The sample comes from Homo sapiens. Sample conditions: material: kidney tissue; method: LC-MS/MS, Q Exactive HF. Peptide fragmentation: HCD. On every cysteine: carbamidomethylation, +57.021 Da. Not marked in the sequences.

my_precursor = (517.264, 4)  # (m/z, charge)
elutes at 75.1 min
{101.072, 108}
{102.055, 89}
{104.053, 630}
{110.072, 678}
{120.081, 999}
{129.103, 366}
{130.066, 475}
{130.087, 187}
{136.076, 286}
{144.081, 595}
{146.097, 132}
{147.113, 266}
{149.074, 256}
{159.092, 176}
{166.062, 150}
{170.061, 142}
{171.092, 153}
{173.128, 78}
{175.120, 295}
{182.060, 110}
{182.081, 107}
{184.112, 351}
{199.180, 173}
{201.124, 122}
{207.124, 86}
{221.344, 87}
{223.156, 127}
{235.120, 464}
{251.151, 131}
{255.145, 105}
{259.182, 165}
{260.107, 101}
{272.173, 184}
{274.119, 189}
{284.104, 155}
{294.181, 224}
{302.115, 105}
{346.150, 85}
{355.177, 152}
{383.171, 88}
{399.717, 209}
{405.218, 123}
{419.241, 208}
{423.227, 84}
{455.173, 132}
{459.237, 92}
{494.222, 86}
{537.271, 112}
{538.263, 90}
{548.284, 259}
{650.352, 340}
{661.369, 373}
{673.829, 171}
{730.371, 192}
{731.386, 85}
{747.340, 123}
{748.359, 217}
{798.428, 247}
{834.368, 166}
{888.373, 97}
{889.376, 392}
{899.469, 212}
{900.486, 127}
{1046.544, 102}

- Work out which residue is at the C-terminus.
  R = arginine.

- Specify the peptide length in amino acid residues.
  17 residues in total.

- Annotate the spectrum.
  * 175.120 = y1+ +R
* 272.173 = y2+ +P
* 419.241 = y3+ +F
* 548.284 = y4+ +E
* 661.369 = y5+ +L
* 798.428 = y6+ +H
* 399.717 = y6++
* 899.469 = y7+ +T
* 1046.544 = y8+ +F
* 673.829 = y11++ +GNE
* 730.371 = y12++ +L
* 260.107 = b2+ +MQ
* 494.222 = b4+ +PH
* 255.145 = y2-NH3+
* 101.072 = immonium Q
* 102.055 = immonium E
* 104.053 = immonium M
* 110.072 = immonium H
* 120.081 = immonium F

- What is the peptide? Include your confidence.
  - MQPHLLGNEFTHLEFPR	high

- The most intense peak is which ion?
  The peak at m/z 120.081 comes from immonium F, that is, the immonium ion of phenylalanine.